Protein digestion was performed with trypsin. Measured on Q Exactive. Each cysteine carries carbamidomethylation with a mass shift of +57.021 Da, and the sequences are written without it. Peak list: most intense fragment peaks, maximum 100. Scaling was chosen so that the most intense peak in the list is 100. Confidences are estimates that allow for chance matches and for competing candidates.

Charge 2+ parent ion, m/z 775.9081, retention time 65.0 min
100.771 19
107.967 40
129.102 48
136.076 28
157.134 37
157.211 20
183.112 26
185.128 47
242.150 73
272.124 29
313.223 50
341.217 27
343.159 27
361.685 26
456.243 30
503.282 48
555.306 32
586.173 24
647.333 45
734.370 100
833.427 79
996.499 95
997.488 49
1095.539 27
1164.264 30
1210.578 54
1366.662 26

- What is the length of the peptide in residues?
  The peptide is 16 residues long.

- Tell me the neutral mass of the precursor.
  With 1.00728 as the proton mass, (m/z − 1.00728) × 2 = 1549.802 Da.

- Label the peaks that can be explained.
  734.370 (y(8)), 996.499 (y(10)), 833.427 (y(9)), 242.150 (b(3)), 1210.578 (y(12)), 313.223 (a(4)), 129.102 (y(1)-H2O), 503.282 (y(5)), 185.128 (b(2)), 647.333 (y(7)), 157.134 (a(2)), 555.306 (b(6)), 456.243 (b(5)), 272.124 (internal GVD), 136.076 (imm. Y), 341.217 (b(4)), 343.159 (internal AGVD), 1366.662 (y(14))

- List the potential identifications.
  LAGVDVYVSGSPTASK (0.99)